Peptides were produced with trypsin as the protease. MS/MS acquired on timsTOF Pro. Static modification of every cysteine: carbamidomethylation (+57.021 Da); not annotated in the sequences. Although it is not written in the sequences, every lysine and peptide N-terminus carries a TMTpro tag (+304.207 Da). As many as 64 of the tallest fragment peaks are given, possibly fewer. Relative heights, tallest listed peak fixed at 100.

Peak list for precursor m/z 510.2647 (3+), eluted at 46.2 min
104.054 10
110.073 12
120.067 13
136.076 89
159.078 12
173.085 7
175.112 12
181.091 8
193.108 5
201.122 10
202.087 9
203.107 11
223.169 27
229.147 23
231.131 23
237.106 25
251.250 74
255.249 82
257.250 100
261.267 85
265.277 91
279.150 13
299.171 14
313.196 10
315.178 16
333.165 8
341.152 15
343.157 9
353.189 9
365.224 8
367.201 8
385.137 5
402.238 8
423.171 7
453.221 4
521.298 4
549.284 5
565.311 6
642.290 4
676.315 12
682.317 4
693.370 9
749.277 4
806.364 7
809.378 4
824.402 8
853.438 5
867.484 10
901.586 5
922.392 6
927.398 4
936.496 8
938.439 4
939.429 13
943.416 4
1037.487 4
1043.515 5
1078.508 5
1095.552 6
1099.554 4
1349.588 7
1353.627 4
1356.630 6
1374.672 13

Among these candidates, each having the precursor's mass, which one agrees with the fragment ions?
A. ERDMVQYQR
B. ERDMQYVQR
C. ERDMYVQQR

ERDMQYVQR, listed as B. Series b and y, matched ions: 4 for A, 6 for B and 4 for C.

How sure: secure
Assignments: immonium M 104.054; immonium Y 136.076; y3 402.238; y4 565.311; y5 693.370; y6 824.402; y7-NH3 922.392; y7 939.429; y8-NH3 1078.508; y8 1095.552